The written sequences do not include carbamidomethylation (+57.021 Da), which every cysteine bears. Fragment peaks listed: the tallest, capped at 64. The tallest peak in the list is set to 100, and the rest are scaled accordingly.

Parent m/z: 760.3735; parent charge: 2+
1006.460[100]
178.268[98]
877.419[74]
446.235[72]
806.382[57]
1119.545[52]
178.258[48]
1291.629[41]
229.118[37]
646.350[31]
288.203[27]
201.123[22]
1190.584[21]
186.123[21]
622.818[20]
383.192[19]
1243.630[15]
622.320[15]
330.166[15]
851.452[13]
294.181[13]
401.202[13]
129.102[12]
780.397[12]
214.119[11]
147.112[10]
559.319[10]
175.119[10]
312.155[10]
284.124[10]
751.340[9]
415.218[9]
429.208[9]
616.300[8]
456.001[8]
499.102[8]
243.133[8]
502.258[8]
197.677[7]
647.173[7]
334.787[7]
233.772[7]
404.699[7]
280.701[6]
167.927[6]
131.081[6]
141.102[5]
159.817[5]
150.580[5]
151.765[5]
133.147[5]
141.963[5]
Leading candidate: VETALEACSLPSSR
Chance of being right: 99%
Alternative assignments: -
Modified residues: only the fixed ones; Molecular formula: C62H106N18O24S; Calculated monoisotopic mass: 1518.7348 Da; Mass error: -1.6 ppm; Intensity explained: 58%; Bonds covered: 10 of 13; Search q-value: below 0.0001; Protein match: 1-phosphatidylinositol 4,5-bisphosphate phosphodiesterase (PLCB1, A0A096NVH5); Location: 185-198; Neutral mass: 1518.732 Da; Stretches of unproven order: V1-E2, P11-S13
Assignments: 175.12 (y1), 201.12 (a2), 229.12 (b2), 243.13 (internal LE), 312.16 (b3-H2O), 330.17 (b3), 383.19 (b4-H2O), 401.20 (b4), 415.22 (internal ETAL), 429.21 (y4-NH3), 446.24 (y4), 559.32 (y5), 646.35 (y6), 806.38 (y7), 877.42 (y8), 1006.46 (y9), 1119.55 (y10), 1190.58 (y11), 1291.63 (y12)

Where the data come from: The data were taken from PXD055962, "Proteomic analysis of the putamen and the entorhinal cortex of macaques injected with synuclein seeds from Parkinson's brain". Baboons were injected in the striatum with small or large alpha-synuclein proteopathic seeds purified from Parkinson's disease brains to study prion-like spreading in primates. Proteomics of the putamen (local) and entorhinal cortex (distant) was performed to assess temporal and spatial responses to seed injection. Conditions of this sample: organism: Papio (baboon). Proteolysis was carried out with trypsin. The instrument was Orbitrap Fusion Lumos, and the fragmentation method was HCD.